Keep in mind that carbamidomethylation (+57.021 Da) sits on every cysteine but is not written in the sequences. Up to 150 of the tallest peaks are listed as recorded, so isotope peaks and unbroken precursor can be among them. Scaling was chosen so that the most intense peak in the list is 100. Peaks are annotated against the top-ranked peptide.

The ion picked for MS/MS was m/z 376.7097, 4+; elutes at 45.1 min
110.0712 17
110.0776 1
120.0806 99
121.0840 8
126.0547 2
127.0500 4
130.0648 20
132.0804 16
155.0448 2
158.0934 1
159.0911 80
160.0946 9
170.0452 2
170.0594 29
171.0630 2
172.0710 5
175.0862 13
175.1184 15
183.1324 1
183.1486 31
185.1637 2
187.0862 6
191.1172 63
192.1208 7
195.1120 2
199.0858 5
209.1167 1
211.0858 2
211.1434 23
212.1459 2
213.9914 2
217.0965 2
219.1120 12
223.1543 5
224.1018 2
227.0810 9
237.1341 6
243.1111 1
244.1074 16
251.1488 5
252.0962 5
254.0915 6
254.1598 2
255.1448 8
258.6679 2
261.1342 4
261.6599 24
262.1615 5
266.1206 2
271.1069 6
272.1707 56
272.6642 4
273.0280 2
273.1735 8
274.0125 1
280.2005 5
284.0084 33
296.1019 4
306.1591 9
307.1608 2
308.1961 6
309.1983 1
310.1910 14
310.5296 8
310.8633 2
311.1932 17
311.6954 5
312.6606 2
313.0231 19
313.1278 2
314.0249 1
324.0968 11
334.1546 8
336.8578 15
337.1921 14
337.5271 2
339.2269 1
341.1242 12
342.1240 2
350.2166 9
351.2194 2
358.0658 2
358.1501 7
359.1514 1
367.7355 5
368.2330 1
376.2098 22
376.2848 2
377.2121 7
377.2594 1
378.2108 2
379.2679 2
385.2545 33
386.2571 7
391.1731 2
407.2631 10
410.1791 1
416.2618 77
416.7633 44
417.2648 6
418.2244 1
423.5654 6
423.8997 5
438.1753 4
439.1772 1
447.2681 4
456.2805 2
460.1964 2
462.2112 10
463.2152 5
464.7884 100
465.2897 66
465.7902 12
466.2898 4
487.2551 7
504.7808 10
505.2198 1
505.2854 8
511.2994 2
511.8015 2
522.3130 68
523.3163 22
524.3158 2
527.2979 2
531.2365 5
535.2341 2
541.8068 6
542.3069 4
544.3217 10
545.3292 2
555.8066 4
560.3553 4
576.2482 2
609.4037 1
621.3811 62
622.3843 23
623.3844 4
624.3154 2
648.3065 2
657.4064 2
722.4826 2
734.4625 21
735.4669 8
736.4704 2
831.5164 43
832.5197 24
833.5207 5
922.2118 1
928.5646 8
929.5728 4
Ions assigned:
175.1184 y1
272.1707 y2
385.2545 y3
522.3130 y4
261.6599 y4^2
621.3811 y5
311.1932 y5^2
734.4625 y6
367.7355 y6^2
831.5164 y7
416.2618 y7^2
928.5646 y8
464.7884 y8^2
310.1910 y8^3
219.1120 b2
462.2112 b4
576.2482 b5
158.0934 y1-NH3
254.1598 y2-H2O
255.1448 y2-NH3
541.8068 y10-NH3^2
191.1172 a2
172.0710 int(GN)
183.1486 int(PI-CO)
195.1120 int(PP)
211.1434 int(PI)
223.1543 int(HI-CO)
237.1341 int(VH)
244.1074 int(WG)
251.1488 int(HI)
306.1591 int(FW-CO)
308.1961 int(PPI)
334.1546 int(FW)
350.2166 int(IVH)
358.1501 int(WGN)
391.1731 int(FWG)
407.2631 int(PPIV)
447.2681 int(PIVH)
505.2198 int(FWGN)
544.3217 int(PPIVH)
560.3553 int(PIVHI)
657.4064 int(PPIVHI)
110.0712 Imm-H
120.0806 Imm-F
159.0911 Imm-W
121.0840 Imm-F isotope
160.0946 Imm-W isotope
192.1208 a2 isotope
212.1459 int(PI) isotope
262.1615 y4^2 isotope
273.1735 y2 isotope
307.1608 int(FW-CO) isotope
309.1983 int(PPI) isotope
311.6954 y5^2 isotope
351.2194 int(IVH) isotope
359.1514 int(WGN) isotope
386.2571 y3 isotope
416.7633 y7^2 isotope
417.2648 y7^2 2nd isotope
463.2152 b4 isotope
465.2897 y8^2 isotope
465.7902 y8^2 2nd isotope
466.2898 y8^2 3rd isotope
523.3163 y4 isotope
524.3158 y4 2nd isotope
542.3069 y10-NH3^2 isotope
545.3292 int(PPIVH) isotope
622.3843 y5 isotope
623.3844 y5 2nd isotope
735.4669 y6 isotope
736.4704 y6 2nd isotope
832.5197 y7 isotope
833.5207 y7 2nd isotope
929.5728 y8 isotope
Sequence: AFWGNPPIVHIPR
ID confidence: almost certain
Modifications: none
Mass error: -3.3 ppm
Intensity explained: 77%
Bonds covered: 10 of 12
Protein: ATP-dependent RNA helicase homolog DQX1 (DQX1, Q8TE96)
Protein's organism: Homo sapiens
Observed mass: 1502.810 Da
Residues the ladder does not order: A1-F2, W3-G4

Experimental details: Organism(s): Homo sapiens. The digestion used trypsin. For these spectra the fragmentation method was HCD.